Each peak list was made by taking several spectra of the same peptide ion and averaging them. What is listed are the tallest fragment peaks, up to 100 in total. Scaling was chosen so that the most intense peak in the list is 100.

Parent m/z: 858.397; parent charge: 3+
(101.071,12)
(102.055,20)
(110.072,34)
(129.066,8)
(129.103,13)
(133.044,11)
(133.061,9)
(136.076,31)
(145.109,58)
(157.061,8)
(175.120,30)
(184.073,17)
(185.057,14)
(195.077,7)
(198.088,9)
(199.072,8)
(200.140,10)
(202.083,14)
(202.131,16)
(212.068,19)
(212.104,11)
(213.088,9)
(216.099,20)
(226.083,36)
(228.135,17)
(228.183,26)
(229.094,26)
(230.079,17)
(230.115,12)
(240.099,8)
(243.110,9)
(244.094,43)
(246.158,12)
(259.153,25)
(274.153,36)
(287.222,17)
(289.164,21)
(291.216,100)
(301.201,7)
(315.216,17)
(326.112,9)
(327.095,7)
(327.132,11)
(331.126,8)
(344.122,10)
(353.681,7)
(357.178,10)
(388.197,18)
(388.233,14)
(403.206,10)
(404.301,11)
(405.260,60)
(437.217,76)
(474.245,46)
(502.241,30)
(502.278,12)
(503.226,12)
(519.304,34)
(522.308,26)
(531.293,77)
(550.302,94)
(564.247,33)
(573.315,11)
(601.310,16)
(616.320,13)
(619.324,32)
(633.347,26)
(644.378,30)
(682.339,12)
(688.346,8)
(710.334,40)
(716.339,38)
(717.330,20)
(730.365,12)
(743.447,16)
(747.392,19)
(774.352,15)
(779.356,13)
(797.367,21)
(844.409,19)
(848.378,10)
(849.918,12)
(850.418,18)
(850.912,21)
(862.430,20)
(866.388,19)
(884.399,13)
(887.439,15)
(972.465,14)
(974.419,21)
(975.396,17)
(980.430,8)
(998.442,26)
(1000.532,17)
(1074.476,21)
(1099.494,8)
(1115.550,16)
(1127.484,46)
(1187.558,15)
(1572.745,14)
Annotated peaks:
291.216  y1 +K[iTRAQ4plex]
405.260  y2 +N
519.304  y3 +N
633.347  y4 +N
747.392  y5 +N
274.153  b1 +[iTRAQ4plex]-E
437.217  b2 +Y
550.302  b3 +I
710.334  b4 +C[Carbamidomethyl]
797.367  b5 +S
884.399  b6 +S
998.442  b7 +N
1127.484  b8 +E
388.233  y2-NH3
502.278  y3-NH3
616.320  y4-NH3
730.365  y5-NH3
844.409  y6-NH3
972.465  y7-NH3
779.356  b5-H2O
866.388  b6-H2O
980.430  b7-H2O
246.158  a1
522.308  a3
682.339  a4
1099.494  a8
331.126  int. SNE
357.178  int. NEL
101.071  imm. Q
102.055  imm. E
133.044  imm. C(cam)
136.076  imm. Y
145.109  cleaved tag
Peptide candidates:
1) [iTRAQ4plex]-EYIC[Carbamidomethyl]SSNELNETQNNNNNK[iTRAQ4plex] (99%)
Modifications: an iTRAQ 4-plex tag on the N-terminus, carbamidomethylation on C4 and an iTRAQ 4-plex tag on K19
Calculated mass: 2572.1703 Da
Share of listed intensity explained: 43%
Bonds covered: 13 of 18
Stretches of unproven order: L9-N14

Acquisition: Organism of origin: Plasmodium falciparum. Peptides were fragmented with HCD.